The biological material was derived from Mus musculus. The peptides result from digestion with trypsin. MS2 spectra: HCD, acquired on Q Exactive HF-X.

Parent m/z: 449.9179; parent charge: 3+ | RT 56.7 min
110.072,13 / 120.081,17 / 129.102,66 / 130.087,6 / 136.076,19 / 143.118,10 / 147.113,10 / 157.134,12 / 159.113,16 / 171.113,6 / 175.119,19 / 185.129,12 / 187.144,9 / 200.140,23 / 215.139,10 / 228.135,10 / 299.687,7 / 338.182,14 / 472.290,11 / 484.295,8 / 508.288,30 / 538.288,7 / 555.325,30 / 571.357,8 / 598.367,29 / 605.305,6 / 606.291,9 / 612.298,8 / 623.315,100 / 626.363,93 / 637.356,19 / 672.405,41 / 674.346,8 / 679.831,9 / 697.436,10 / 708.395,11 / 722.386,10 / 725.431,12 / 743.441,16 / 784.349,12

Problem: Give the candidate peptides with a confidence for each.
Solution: LRDVAAVN(+0.98)GLYR (very high)

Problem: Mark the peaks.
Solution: 136.076 -> Y immonium | 143.118 -> int. VA-CO | 171.113 -> int. VA | 175.119 -> y1 | 338.182 -> y2 | 508.288 -> y4 | 555.325 -> b5 | 598.367 -> a6 | 606.291 -> y5-NH3 | 623.315 -> y5 | 626.363 -> b6 | 697.436 -> a7 | 722.386 -> y6 | 725.431 -> b7

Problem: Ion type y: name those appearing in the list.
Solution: y1, y2, y4, y5 and y6.

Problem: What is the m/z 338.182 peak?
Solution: That peak, m/z 338.182, is y2: the last 2 residues (YR), charge 1+.